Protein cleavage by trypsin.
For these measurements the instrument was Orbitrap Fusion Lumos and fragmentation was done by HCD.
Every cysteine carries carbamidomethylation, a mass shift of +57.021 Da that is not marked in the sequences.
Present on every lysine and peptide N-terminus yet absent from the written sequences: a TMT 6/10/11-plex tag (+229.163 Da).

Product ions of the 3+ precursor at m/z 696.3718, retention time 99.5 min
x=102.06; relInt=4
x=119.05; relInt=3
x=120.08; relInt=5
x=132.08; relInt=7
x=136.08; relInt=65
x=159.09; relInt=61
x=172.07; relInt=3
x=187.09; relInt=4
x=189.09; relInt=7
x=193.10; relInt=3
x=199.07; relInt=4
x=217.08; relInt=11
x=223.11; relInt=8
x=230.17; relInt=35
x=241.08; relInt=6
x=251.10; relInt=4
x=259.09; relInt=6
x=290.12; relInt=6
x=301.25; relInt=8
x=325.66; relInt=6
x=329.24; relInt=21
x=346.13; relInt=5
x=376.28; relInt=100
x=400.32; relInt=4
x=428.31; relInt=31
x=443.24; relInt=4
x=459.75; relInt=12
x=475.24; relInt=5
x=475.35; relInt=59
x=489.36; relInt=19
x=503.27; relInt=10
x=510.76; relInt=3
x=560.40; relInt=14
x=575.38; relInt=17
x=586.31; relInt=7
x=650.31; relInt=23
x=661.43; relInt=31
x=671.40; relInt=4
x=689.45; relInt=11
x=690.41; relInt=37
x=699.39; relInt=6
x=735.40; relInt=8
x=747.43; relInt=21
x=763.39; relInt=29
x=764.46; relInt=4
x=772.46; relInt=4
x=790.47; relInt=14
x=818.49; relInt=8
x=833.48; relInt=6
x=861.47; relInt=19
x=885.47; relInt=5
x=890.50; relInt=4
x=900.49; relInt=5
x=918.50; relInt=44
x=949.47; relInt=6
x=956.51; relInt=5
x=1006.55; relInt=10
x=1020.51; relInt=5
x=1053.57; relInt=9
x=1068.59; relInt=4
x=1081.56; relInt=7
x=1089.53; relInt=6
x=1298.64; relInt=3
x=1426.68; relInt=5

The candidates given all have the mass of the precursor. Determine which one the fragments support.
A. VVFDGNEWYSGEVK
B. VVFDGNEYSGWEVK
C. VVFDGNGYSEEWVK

Answer: C

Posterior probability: 99%
Explained peaks: imm. E (102.06); imm. F (120.08); imm. Y (136.08); imm. W (159.09); GN internal (172.07); SE-CO internal (189.09); SE-H2O internal (199.07); SE internal (217.08); YS-CO internal (223.11); intact tag (230.17); EE-H2O internal (241.08); YS internal (251.10); EE internal (259.09); a1 (301.25); b1 (329.24); SEE internal (346.13); y1 (376.28); a2 (400.32); b2 (428.31); y2 (475.35); b3 (575.38); y3 (661.43); b4 (690.41); b5 (747.43); y4-H2O (772.46); y4 (790.47); a6 (833.48); b6 (861.47); a7 (890.50); b7-H2O (900.49); b7 (918.50); y6 (1006.55); a8 (1053.57); b8 (1081.56); b11 (1426.68)
Probably mixed in: SGEM[Oxidation]IWASYEEAIK, 3+, precursor 696.70. Ions: y2 (489.36); b3 (503.27); y3 (560.40); b4 (650.31); y4 (689.45); b5 (763.39); y5 (818.49); b6 (949.47); b7 (1020.51); y7 (1068.59)